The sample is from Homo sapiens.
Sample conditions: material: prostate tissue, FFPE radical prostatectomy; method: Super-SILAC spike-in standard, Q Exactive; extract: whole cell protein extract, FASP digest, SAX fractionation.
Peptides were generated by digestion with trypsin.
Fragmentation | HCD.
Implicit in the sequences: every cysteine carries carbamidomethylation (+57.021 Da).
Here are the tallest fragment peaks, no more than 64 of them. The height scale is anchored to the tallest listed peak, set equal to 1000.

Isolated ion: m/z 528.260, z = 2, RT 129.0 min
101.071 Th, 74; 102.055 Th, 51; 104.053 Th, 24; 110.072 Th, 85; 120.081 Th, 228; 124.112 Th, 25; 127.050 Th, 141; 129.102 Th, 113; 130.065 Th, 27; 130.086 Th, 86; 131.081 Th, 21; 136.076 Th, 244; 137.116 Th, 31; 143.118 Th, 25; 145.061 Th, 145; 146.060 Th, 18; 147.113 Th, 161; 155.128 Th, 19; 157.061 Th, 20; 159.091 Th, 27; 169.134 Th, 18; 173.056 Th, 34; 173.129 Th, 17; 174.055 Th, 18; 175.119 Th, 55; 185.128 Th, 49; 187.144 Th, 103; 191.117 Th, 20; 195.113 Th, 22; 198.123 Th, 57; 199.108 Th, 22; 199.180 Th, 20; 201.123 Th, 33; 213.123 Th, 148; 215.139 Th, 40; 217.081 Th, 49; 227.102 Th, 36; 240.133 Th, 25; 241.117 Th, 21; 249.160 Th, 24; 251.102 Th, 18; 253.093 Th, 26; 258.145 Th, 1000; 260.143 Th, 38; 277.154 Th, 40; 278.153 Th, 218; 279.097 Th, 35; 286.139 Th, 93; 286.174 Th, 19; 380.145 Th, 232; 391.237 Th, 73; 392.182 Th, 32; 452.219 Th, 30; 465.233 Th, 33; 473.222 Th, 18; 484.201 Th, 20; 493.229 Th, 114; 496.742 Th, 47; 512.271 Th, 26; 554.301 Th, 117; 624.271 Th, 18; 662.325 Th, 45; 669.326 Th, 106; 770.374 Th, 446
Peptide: (carb)-ELTDYLMK
Match probability: 99%
Calculated mass: 1054.5005 Da; Order not shown by the fragments: none
Assigned peaks:
- a2, 258.145
- y6, 770.374
- Y immonium, 136.076
- int. TDY, 380.145
- y2, 278.153
- y1, 147.113
- a1, 145.061
- y4, 554.301
- int. LTDY, 493.229
- y1-H2O, 129.102
- y5, 669.326
- int. LT-CO, 187.144
- b2, 286.139
- y1-NH3, 130.086
- y3, 391.237
- E immonium, 102.055
- int. TD, 217.081
- int. LT, 215.139
- int. YL, 277.154
- y2-H2O, 260.143
- int. DY, 279.097
- b1, 173.056
- int. DYL, 392.182
- M immonium, 104.053
- int. YL-CO, 249.160
- b4-H2O, 484.201
- int. DY-CO, 251.102